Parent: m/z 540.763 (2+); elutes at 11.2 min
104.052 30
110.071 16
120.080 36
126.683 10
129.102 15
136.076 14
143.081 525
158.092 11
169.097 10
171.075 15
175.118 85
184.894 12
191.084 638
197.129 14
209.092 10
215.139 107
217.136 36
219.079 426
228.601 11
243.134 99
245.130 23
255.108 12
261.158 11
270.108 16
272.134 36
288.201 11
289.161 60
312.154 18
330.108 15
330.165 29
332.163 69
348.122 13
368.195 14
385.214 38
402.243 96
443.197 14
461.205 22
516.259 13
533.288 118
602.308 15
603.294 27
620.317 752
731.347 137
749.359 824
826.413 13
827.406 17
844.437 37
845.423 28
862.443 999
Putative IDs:
- SMLESMLNR - 0.99
PTMs: none | Molecular formula: C43H77N13O15S2 | Order taken from the database: S1-M2
Peak assignments:
mz,ion
104.052,imm. M
158.092,y1-NH3
175.118,y1
191.084,a2
215.139,int LE-CO
217.136,int ML-CO
219.079,b2
243.134,int LE
245.130,int ML
272.134,y2-NH3
289.161,y2
312.154,int LES-H2O
330.108,int ESM-H2O
330.165,int LES
332.163,b3
348.122,int ESM
385.214,y3-NH3
402.243,y3
443.197,b4-H2O
461.205,b4
516.259,y4-NH3
533.288,y4
602.308,y5-H2O
603.294,y5-NH3
620.317,y5
731.347,y6-H2O
749.359,y6
844.437,y7-H2O
845.423,y7-NH3
862.443,y7

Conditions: Digested with trypsin. Note that the instrument was Orbitrap Fusion Lumos.